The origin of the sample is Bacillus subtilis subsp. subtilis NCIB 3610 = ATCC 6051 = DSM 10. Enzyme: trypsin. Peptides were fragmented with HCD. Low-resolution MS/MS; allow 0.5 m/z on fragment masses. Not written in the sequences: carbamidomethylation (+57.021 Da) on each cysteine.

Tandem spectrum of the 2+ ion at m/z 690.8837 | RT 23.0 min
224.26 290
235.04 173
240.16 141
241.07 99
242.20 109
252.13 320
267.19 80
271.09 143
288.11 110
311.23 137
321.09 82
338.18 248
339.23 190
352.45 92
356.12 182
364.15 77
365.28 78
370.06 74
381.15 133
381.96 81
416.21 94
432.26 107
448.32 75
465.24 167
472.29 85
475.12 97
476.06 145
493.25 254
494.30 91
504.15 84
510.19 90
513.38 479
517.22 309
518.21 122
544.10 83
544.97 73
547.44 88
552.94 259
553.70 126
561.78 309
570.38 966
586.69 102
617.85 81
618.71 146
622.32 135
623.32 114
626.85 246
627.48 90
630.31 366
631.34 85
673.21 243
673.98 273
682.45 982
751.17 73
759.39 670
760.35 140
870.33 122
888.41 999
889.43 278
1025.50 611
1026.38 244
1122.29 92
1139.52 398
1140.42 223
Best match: KLNHEELTQLR
Probability: 0.99
Modifications: none | Molecular formula: C59H101N19O19 | Mass error: +0.5 ppm | Share of listed intensity explained: 57% | Taxon: Bacillus subtilis | Neutral mass: 1379.753 Da
Fragment annotation:
224.26 290 ?
235.04 173 ?
240.16 141 ?
241.07 99 ?
242.20 109 b2
252.13 320 ?
267.19 80 ?
271.09 143 y2-NH3
288.11 110 y2
311.23 137 ?
321.09 82 ?
338.18 248 b3-H2O
339.23 190 ?
352.45 92 ?
356.12 182 b3
364.15 77 ?
365.28 78 ?
370.06 74 ?
381.15 133 ?
381.96 81 ?
416.21 94 y3
432.26 107 ?
448.32 75 ?
465.24 167 a4
472.29 85 ?
475.12 97 b4-H2O
476.06 145 ?
493.25 254 b4
494.30 91 b4 13C
504.15 84 ?
510.19 90 ?
513.38 479 y8++
517.22 309 y4
518.21 122 y4 13C
544.10 83 ?
544.97 73 ?
547.44 88 ?
552.94 259 ?
553.70 126 ?
561.78 309 ?
570.38 966 y9++
586.69 102 ?
617.85 81 ?
618.71 146 ?
622.32 135 b5
623.32 114 ?
626.85 246 y10++
627.48 90 ?
630.31 366 y5
631.34 85 y5 13C
673.21 243 ?
673.98 273 ?
682.45 982 ?
751.17 73 b6
759.39 670 y6
760.35 140 y6 13C
870.33 122 ?
888.41 999 y7
889.43 278 y7 13C
1025.50 611 y8
1026.38 244 y8 13C
1122.29 92 ?
1139.52 398 y9
1140.42 223 y9 13C